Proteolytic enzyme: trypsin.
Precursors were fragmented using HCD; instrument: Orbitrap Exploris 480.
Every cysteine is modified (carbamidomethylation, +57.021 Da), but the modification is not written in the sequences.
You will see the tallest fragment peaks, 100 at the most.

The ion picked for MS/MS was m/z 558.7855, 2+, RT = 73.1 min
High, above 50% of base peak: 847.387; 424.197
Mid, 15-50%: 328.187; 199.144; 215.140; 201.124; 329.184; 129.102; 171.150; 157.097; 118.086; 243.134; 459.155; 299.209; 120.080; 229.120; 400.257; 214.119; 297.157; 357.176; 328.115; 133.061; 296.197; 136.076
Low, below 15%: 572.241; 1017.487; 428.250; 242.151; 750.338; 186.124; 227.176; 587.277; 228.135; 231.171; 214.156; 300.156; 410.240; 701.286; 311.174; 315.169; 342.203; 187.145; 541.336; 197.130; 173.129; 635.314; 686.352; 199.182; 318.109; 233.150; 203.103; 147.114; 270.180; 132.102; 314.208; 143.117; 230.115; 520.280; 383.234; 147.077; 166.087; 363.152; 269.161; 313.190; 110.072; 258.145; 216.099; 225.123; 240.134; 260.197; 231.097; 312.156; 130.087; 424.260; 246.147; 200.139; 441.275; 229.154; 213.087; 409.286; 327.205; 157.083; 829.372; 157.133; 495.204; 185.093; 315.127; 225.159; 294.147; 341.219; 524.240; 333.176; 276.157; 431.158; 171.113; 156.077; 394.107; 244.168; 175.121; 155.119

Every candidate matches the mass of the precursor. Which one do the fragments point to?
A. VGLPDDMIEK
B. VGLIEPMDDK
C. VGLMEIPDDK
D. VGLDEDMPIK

A = VGLPDDMIEK. Compare the matched b and y ions: 10 for A, 6 for B, 6 for C and 7 for D.

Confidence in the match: near certain, 99%
Matched peaks:
ion	m/z
a2	129.10
y1-NH3	130.09
y1	147.11
b2	157.10
y2-H2O	258.15
b3	270.18
y2	276.16
int. PDD	328.12
y7(2+)	424.20
int. PDDM	459.16
y4	520.28
int. PDDMI	572.24
y5	635.31
int. PDDMIE	701.29
y6	750.34
y7-H2O	829.37
y7	847.39
y9	1017.49